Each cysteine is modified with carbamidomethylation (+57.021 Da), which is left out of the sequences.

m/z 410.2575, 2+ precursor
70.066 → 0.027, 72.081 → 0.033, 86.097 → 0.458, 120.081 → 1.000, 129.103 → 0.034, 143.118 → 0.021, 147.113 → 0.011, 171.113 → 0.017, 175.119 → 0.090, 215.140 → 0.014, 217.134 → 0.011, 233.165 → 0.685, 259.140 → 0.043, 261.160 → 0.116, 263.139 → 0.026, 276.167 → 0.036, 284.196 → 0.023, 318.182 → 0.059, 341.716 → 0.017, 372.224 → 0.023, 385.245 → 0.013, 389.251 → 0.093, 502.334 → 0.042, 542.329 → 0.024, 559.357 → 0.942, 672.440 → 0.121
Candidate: FLGLLTR
Est. probability: 99%
Mods: none | Elemental formula: C39H66N10O9 | Bond coverage: 6 of 6 | Neutral mass: 818.500 Da | Order not fixed by the main ion series: none
Annotated peaks: 120.081 is imm F; 559.357 is y(5); 233.165 is a(2); 86.097 is imm L/I; 672.440 is y(6); 261.160 is b(2); 389.251 is y(3); 175.119 is y(1); 318.182 is b(3); 259.140 is y(2)-NH3; 502.334 is y(4); 276.167 is y(2); 542.329 is y(5)-NH3; 372.224 is y(3)-NH3; 284.196 is internal-LGL; 143.118 is internal-LG-CO; 171.113 is internal-LG; 215.140 is internal-LT; 385.245 is internal-GLLT

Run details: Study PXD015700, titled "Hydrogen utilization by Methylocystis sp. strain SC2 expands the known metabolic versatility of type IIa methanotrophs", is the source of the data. Sampled organism(s): Methylocystis hydrogenophila. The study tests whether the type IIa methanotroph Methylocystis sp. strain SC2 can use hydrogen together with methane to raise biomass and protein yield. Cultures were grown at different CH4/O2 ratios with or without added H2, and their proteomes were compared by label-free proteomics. Conditions of this sample: strain: SC2; material: cells. Digestion enzyme: trypsin. The mass spectrometer was Q Exactive.